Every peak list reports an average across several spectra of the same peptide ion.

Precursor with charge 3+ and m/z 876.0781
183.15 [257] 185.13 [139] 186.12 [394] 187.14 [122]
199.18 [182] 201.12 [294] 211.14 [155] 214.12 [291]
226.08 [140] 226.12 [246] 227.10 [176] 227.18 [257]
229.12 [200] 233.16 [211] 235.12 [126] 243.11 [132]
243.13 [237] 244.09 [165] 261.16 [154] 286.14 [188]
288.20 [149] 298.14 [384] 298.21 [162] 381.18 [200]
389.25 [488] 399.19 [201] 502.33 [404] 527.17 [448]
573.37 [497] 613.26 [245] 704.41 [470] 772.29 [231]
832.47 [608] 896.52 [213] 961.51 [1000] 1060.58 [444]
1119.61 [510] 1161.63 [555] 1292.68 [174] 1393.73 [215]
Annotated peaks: 288.20 y2 +IR, 389.25 y3 +T, 502.33 y4 +L, 573.37 y5 +A, 704.41 y6 +M, 832.47 y7 +Q, 961.51 y8 +E, 1060.58 y9 +V, 1161.63 y10 +T, 1292.68 y11 +M, 1393.73 y12 +T, 244.09 b2 +EN, 186.12 y3-H2O 2+, 226.08 b2-H2O, 527.17 b5-H2O, 772.29 b7-NH3, 185.13 AL internal, 201.12 TV internal, 229.12 VE internal, 233.16 IF-CO internal, 261.16 IF internal, 298.14 PAE internal, 399.19 PAET internal
Sequence: ENEGDMIFPAETMTVEQMALTIR
Est. probability: 99%
Modified residues: none | Elemental formula: C111H180N28O39S3 | Backbone bonds with an ion: 12 of 22 | Species: Escherichia coli

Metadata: Organism: Escherichia coli. The method of fragmentation was HCD.